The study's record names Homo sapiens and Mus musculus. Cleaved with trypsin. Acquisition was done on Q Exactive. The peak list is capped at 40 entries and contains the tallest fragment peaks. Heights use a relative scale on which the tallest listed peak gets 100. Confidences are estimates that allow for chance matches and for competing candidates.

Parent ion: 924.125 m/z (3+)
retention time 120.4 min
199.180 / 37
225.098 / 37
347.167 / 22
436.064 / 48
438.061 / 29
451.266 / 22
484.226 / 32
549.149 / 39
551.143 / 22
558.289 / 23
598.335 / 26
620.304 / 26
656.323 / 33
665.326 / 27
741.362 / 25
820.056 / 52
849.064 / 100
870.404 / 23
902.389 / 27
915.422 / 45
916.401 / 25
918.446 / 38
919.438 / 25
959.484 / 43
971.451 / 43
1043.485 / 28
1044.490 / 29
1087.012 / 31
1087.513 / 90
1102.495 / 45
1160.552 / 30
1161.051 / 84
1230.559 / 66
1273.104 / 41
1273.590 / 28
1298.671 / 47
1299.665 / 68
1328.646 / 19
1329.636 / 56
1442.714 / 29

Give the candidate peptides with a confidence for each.
IISHFSQDDLTALVQMTEKEHGDR
Probability correct: 99%

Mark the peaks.
199.180	a2
225.098	internal SH
347.167	y3
451.266	b4
484.226	y4
598.335	b5
620.304	b11-H2O^2
656.323	b12-NH3^2
665.326	y11^2
741.362	y6
870.404	y7
918.446	precursor-NH3^3
971.451	y8
1043.485	b9
1044.490	b9 13C
1087.012	y19^2
1102.495	y9
1160.552	y20^2
1230.559	y10
1328.646	b12
1329.636	y11
1442.714	y12

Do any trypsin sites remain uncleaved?
missed=1; after K19.

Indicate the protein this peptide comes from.
Activating signal cointegrator 1 complex subunit 3 (ASCC3, Q8N3C0, Homo sapiens), residues 137 to 160.